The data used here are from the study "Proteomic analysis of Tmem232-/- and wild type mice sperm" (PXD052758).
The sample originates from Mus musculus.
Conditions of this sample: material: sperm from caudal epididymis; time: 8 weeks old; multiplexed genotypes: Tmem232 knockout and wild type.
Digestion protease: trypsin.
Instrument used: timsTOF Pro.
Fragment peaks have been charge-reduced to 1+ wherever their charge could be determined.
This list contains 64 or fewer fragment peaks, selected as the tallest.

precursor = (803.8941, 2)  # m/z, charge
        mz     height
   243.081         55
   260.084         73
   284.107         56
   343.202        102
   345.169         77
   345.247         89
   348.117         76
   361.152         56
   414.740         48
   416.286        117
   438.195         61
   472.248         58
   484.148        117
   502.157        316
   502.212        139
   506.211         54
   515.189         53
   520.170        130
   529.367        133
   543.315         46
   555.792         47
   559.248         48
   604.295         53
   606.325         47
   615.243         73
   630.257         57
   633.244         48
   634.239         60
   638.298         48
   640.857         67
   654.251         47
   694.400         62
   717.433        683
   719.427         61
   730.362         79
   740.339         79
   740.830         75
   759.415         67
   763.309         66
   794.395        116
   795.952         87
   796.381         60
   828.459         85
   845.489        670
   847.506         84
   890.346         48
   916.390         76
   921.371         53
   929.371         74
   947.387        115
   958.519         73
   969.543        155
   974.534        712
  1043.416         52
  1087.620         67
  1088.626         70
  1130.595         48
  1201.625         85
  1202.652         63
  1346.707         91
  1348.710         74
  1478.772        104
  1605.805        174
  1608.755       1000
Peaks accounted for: 974.53 [y9+]; 717.43 [y7+]; 845.49 [y8+]; 502.16 [b5-H2O+]; 529.37 [y5+]; 520.17 [b5+]; 416.29 [y4+]; 947.39 [b9+]; 1346.71 [y13+]; 345.25 [y3+]; 828.46 [y8-NH3+]; 730.36 [y14-H2O++]; 348.12 [b3+]; 929.37 [b9-H2O+]; 615.24 [b6-H2O+]; 1088.63 [y10+ M+1]; 1087.62 [y10+]; 1202.65 [y11+]; 243.08 [b2-H2O+]; 633.24 [b6+]; 414.74 [y8-NH3++]; 890.35 [b8+]
Interpretation: EMSGDLEQGMLAVVK
Posterior probability: 99%
PTMs: none | Theoretical neutral mass: 1605.7742 Da | Precursor mass error: -0.4 ppm | Matched intensity: 49% | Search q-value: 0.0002 | Protein's organism: Mus musculus | Measured neutral mass: 1605.774 Da